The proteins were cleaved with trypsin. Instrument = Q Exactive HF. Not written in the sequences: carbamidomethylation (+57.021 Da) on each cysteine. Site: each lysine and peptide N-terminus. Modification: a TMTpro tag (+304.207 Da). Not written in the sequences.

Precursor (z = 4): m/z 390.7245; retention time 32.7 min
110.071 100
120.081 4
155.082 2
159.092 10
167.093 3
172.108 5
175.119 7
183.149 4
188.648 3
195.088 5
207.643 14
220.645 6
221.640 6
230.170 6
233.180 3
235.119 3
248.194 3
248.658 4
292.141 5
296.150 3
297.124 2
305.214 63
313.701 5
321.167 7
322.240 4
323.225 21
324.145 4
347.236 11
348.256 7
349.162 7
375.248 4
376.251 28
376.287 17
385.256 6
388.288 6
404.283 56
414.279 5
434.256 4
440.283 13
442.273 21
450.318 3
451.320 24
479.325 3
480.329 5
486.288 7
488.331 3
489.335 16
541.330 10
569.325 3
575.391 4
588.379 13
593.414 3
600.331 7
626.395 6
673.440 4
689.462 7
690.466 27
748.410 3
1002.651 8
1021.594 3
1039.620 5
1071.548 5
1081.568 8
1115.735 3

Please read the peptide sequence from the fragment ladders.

Precursor neutral mass is 1558.869 Da (m/z 390.7245, charge state 4+).

With water plus a proton (19.018) as the starting point, the y ladder from the C-terminus reads:
y1 451.320: +432.302 = K(+304.21)
y2 588.379: +137.059 = H
y3 748.410: +160.031 = C(+57.02)
y5 1071.548: +323.138 = a gap consistent with H + W
The whole peptide (MH+) lies 488.33 above the last y ion, matching a gap consistent with A + L/I, after taking off the terminal +304.21

b series (read from the N-terminus; start 1.007, a proton):
b1 376.251: +375.244 = A with the terminal +304.21
b2 489.335: +113.084 = L/I
b3 626.395: +137.060 = H

Across the two ladders, b 626.395 to the complement of y 748.410: 186.08 = W

So the match is AIHWCHK, and its mass works out to 1558.869 Da. The mass differences alone cannot distinguish L from I.

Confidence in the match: firm, 99%
Matched peaks: y1 451.320, y2 588.379, y3 748.410, y5 1071.548, b1 376.251, b2 489.335, b3 626.395, b3²⁺ 313.701, a1 348.256, imm. H 110.071, imm. W 159.092, tag ion 305.214